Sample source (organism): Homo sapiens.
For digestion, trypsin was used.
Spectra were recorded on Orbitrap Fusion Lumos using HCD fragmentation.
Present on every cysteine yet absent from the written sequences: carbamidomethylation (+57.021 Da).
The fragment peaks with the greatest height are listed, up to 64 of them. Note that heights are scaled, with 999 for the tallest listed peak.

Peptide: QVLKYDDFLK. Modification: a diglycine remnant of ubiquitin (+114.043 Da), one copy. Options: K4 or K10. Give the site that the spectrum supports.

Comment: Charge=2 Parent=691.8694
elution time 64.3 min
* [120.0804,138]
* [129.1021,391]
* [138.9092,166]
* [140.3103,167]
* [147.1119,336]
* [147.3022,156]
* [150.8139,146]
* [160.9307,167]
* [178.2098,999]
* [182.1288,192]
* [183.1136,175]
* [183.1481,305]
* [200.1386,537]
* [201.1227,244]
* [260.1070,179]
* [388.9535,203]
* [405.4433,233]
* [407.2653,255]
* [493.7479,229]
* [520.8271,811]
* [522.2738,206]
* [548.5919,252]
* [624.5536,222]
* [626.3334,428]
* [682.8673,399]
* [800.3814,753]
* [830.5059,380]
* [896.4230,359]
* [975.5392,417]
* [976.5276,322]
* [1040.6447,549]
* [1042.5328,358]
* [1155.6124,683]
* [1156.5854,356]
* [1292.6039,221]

The modified residue is K4: QVLK(gg)YDDFLK. Modification at K4 explains y1 at 147.1119, y3 at 407.2653 and y6 at 800.3814; modification at K10 does not.

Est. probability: 99%
Assignments: imm F = 120.08, y1-H2O = 129.10, y1 = 147.11, a2 = 200.14, y3 = 407.27, p-H2O(2+) = 682.87, y6 = 800.38, y7 = 1042.53, y8 = 1155.61